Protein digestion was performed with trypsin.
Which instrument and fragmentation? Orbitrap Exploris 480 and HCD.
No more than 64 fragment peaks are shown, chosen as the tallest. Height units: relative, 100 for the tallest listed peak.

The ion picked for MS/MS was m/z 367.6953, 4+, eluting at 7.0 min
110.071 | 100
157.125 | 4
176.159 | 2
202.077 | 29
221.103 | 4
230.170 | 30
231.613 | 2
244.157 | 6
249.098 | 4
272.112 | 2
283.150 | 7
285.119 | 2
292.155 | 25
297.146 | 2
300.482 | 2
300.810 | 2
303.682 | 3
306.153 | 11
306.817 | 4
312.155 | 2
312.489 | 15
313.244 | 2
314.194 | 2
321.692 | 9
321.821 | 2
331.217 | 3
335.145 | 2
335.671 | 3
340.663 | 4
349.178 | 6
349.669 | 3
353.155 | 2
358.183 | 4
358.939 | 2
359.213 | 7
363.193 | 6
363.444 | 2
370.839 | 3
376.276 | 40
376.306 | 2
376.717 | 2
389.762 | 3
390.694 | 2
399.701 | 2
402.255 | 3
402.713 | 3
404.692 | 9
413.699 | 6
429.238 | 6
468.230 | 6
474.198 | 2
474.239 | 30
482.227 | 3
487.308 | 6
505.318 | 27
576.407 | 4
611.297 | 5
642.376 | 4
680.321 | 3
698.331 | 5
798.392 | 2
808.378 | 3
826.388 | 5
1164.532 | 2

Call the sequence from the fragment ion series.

The precursor appears at m/z 367.6953 with charge 4+; its neutral mass is 1466.752 Da.

The y series goes from the C-terminus, and its starting value is water plus a proton (19.018):
y1 376.276: +357.258 = K(+229.16)
y2 505.318: +129.042 = E
y3 642.376: +137.058 = H
From the last y ion up to MH+: 825.38 = an unresolved gap

The b series goes from the N-terminus, and its starting value is a proton (1.007):
b1 359.213: +358.206 = E with the terminal +229.16
b2 474.239: +115.026 = D
b3 611.297: +137.058 = H
b4 698.331: +87.034 = S
b5 826.388: +128.057 = Q
Last b -> MH+ - H2O (whole peptide): 623.36 = an unresolved gap

Peptide: [TMT6plex]-EDHSQHEK[TMT6plex] | calculated mass: 1466.752 Da.

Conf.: 99%
Peaks accounted for: 376.276 = y_1+, 505.318 = y_2+, 642.376 = y_3+, 321.692 = y_3++, 429.238 = y_5++, 359.213 = b_1+, 474.239 = b_2+, 611.297 = b_3+, 306.153 = b_3++, 698.331 = b_4+, 349.669 = b_4++, 826.388 = b_5+, 413.699 = b_5++, 482.227 = b_6++, 321.821 = b_6+++, 487.308 = y_2-H2O+, 244.157 = y_2-H2O++, 376.717 = y_4-H2O++, 297.146 = b_3-H2O++, 680.321 = b_4-H2O+, 340.663 = b_4-H2O++, 808.378 = b_5-H2O+, 404.692 = b_5-H2O++, 331.217 = a_1+, 798.392 = a_5+, 363.193 = prec-H2O++++, 335.145 = internal HSQ-H2O, 353.155 = internal HSQ, 110.071 = imm H, 230.170 = tag ion, 363.444 = prec-H2O++++ isotope